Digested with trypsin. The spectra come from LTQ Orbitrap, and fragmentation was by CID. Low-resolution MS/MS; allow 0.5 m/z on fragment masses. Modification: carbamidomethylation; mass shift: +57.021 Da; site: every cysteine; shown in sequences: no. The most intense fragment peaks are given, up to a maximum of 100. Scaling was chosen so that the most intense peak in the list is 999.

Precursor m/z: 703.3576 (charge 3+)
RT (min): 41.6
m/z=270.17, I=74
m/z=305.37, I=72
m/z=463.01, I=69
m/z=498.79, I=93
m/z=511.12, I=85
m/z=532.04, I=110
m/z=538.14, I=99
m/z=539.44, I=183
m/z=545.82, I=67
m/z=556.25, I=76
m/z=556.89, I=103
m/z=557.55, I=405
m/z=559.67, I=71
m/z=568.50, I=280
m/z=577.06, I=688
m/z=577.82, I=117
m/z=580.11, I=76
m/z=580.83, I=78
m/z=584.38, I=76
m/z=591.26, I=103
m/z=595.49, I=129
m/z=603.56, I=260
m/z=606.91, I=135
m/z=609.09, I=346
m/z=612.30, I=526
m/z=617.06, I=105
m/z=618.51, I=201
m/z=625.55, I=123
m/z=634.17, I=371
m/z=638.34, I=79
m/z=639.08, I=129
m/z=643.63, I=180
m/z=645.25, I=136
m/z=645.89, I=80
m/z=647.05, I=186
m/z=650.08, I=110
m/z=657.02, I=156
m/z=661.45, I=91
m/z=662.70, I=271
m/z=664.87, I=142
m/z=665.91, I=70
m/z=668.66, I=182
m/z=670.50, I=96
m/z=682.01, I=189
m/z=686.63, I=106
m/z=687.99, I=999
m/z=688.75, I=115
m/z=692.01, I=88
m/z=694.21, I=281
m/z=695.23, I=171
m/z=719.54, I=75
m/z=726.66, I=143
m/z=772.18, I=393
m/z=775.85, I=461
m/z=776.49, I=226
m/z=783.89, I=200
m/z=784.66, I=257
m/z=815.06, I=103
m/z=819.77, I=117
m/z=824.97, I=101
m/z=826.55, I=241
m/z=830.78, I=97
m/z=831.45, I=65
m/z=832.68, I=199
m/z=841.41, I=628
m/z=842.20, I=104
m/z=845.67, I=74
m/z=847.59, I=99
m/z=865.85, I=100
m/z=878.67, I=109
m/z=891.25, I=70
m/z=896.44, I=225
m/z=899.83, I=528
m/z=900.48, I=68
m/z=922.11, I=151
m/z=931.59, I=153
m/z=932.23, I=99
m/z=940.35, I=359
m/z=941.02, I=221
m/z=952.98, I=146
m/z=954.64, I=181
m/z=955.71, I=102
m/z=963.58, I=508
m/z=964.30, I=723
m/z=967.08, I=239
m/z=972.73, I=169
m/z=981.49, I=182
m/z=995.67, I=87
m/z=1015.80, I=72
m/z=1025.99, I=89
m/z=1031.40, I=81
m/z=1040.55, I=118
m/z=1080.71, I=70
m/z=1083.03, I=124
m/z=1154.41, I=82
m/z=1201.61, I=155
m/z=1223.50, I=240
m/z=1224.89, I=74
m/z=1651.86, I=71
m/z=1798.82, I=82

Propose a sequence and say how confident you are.
1. IGIGAQSVGIAQGAIDEAM(+15.99)KY, near certain

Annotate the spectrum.
- y5, 657.02
- y6, 772.18
- y11 2+, 606.91
- y13 2+, 692.01
- y15 2+, 784.66
- b10, 896.44
- b13 2+, 577.06
- b14, 1223.50
- b14 2+, 612.30
- b15 2+, 668.66
- b16 2+, 726.66
- b18, 1651.86
- b18 2+, 826.55
- b19, 1798.82
- b19 2+, 899.83
- b20 2+, 964.30
- y4-NH3, 511.12
- y5-H2O, 639.08
- y15-H2O 2+, 775.85
- b7-H2O, 609.09
- b12-H2O 2+, 539.44

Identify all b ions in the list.
b10, b13, b14, b15, b16, b18, b19 and b20.

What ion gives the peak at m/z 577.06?
m/z 577.06 is b13 2+: the first 13 residues (IGIGAQSVGIAQG), charge 2+.

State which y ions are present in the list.
y5, y6, y11, y13 and y15.

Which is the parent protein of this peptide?
Acyl-CoA dehydrogenase (acdA_1, A0A136WBL6, Anaerotignum neopropionicum), residues 244 to 264.